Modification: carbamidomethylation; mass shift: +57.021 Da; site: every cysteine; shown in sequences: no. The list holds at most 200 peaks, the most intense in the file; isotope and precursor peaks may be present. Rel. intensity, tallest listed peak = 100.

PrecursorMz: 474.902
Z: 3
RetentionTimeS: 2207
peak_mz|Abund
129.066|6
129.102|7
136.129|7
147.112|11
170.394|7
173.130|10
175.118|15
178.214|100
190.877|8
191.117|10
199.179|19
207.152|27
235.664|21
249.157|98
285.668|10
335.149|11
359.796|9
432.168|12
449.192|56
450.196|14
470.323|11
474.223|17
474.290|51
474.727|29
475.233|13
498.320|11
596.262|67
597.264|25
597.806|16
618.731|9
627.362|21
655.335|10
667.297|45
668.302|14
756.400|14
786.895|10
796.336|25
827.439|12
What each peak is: 175.12 [y1+ +R] | 335.15 [y2+ +C] | 449.19 [y3+ +N] | 596.26 [y4+ +F] | 667.30 [y5+ +A] | 796.34 [y6+ +E] | 498.32 [b3+ +RK(gg)V] | 627.36 [b4+ +E] | 756.40 [b5+ +E] | 827.44 [b6+ +A] | 432.17 [y3-NH3+] | 470.32 [a3+] | 450.20 [y3+ isotope] | 597.26 [y4+ isotope] | 668.30 [y5+ isotope]
Suggested sequence: RK(gg)VEEAFNCR (prob. 99%)
Elemental formula: C58H95N21O19S; Intensity explained: 41%; Protein match: Thimet oligopeptidase (THOP1, P52888); Position in protein: 238-247; Species: Homo sapiens; Neutral mass: 1421.684 Da

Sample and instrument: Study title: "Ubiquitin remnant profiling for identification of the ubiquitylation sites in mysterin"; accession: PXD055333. The biological source of the sample is Homo sapiens. Conditions of this sample: strain: HEK293T; material: cells; genotype: mysterin RING finger mutant (H4014N) overexpression; extract: K-ε-GG ubiquitin remnant peptide enrichment. Proteins were subjected to digestion with trypsin. Acquisition details: instrument Orbitrap Fusion Lumos, fragmentation HCD.